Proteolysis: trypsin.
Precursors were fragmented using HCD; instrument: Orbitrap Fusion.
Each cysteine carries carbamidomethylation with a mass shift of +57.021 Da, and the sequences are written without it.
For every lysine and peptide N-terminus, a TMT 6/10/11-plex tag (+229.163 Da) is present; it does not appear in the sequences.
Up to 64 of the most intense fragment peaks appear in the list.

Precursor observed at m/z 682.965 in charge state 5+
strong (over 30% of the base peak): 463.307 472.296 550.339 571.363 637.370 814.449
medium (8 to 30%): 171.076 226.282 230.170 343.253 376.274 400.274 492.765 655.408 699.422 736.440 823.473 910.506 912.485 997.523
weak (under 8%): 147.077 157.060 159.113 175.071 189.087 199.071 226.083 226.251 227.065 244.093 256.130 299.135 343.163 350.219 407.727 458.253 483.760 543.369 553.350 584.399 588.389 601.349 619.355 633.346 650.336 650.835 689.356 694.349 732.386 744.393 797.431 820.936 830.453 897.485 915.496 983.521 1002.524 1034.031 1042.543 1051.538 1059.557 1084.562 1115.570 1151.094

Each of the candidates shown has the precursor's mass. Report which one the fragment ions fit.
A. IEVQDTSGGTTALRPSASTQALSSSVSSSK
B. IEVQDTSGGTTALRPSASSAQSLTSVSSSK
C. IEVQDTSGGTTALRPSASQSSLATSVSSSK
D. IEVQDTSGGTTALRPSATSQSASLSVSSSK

Choice A, IEVQDTSGGTTALRPSASTQALSSSVSSSK. Match counts for b and y ions: 18 for A, 14 for B, 14 for C and 16 for D.

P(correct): 0.99
Labelled peaks: y1 (376.274) | y2 (463.307) | y3 (550.339) | y4 (637.370) | y5 (736.440) | y6 (823.473) | y7 (910.506) | b1 (343.253) | b2 (472.296) | b3 (571.363) | b4 (699.422) | b5 (814.449) | b6 (915.496) | b7 (1002.524) | b8 (1059.557) | b19^2 (1051.538) | b20^2 (1115.570) | b21^2 (1151.094) | y4-H2O (619.355) | b3-H2O (553.350) | b6-H2O (897.485) | b14-H2O^2 (820.936) | a3 (543.369) | int. SS-CO (147.077) | int. SS-H2O (157.060) | int. TS-H2O (171.076) | int. SS (175.071) | int. TS (189.087) | int. QD (244.093) | int. PSA (256.130) | whole tag (230.170)